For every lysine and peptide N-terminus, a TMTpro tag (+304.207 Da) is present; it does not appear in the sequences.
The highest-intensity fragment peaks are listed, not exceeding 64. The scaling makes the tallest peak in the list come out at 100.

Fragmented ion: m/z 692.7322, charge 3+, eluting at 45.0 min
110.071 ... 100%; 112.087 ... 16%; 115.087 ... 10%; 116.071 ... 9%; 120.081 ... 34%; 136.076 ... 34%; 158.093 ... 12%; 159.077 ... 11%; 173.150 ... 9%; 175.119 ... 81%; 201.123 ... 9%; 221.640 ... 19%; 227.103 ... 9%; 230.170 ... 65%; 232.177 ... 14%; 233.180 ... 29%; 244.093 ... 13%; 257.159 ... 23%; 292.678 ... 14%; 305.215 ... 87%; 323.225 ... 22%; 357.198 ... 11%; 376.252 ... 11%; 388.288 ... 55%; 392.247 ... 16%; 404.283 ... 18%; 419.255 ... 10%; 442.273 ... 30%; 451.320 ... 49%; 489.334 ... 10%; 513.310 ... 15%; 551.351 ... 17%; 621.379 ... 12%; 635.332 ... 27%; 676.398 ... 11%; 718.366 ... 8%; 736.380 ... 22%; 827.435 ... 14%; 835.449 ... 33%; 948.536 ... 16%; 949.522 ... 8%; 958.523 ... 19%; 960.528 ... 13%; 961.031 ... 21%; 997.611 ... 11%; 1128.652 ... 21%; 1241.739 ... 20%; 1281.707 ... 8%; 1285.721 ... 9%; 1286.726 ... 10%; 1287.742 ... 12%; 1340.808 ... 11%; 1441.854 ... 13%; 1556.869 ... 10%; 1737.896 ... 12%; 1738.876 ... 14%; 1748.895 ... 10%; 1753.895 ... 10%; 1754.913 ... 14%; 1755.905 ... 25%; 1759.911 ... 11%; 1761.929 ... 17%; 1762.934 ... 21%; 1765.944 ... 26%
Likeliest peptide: SQDTVLMNLYKR (0.99)
Elemental formula: C79[13C]14H156N20[15N]4O26S
Precursor error: +2.6 ppm
Matched intensity: 32%
Cleavages seen: 8 of 11
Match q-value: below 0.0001
Measured neutral mass: 2075.175 Da
Order not shown by the fragments: N8-K11
Peaks accounted for: 305.215 = whole tag, 175.119 = y(1), 136.076 = immonium Y, 835.449 = b(5), 635.332 = b(3), 736.380 = b(4), 1128.652 = y(6), 1241.739 = y(7), 948.536 = b(6), 392.247 = b(1), 112.087 = immonium R-NH3, 1441.854 = y(9), 158.093 = y(1)-NH3, 1340.808 = y(8), 997.611 = y(5), 1556.869 = y(10), 718.366 = b(4)-H2O

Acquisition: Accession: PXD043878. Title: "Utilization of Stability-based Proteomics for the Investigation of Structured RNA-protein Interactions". The origin of the sample is Homo sapiens. Sample details: strain: LNCaP; material: nuclear lysate. Proteins were proteolysed with trypsin. The mass spectrometer used was Orbitrap Exploris 480, with HCD as the fragmentation method.